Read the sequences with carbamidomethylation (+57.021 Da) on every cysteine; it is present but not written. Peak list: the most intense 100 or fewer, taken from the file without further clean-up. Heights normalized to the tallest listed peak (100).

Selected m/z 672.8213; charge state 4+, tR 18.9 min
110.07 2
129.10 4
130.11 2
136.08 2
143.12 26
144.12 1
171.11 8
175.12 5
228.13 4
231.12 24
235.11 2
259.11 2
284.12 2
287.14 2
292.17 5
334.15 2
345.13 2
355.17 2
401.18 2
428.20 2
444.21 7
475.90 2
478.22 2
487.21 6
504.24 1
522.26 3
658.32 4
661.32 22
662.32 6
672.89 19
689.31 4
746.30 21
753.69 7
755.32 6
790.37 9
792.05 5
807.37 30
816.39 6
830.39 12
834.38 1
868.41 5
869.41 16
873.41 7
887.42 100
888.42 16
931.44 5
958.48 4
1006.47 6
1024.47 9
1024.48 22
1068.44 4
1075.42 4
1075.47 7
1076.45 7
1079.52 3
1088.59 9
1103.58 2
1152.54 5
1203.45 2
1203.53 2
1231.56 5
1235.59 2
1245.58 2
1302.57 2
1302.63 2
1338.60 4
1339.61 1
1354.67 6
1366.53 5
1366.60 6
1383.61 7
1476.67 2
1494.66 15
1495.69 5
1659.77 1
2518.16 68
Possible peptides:
1) AVGSDSRQDITDQYKHPEGSVNER, 99%
Molecular formula: C110H174N36O43
Precursor mass error: +0.9 ppm
Bonds covered: 12 of 23
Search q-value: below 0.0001
Measured neutral mass: 2687.256 Da
Residues whose order the peaks leave open: A1-V2, S6-I10, T11-D12, Y14-K15, G19-E23
Labelled peaks: 887.42 y8, 2518.16 y22, 143.12 a2, 1024.48 y9, 661.32 y6, 888.42 y8 M+1, 869.41 y8-H2O, 830.39 y14 2+, 790.37 y7, 171.11 b2, 444.21 y8 2+, 753.69 y19 3+, 1006.47 y9-H2O, 792.05 y20 3+, 175.12 y1, 658.32 y11 2+, 228.13 b3, 110.07 imm(H), 136.08 imm(Y), 284.12 int(PEG), 287.14 y2-NH3, 401.18 y3-NH3, 1245.58 b12, 1659.77 y14, 144.12 a2 M+1

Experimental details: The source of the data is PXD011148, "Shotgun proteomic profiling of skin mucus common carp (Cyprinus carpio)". The sample derives from Cyprinus carpio. Experimental condition: material: skin mucus; treatment: Ichthyophthirius multifiliis exposure by cohabitation; time: 1 day post-exposure; group: exposed 1 day. The enzyme used for digestion was trypsin. Tandem mass spectra were obtained on TripleTOF 5600.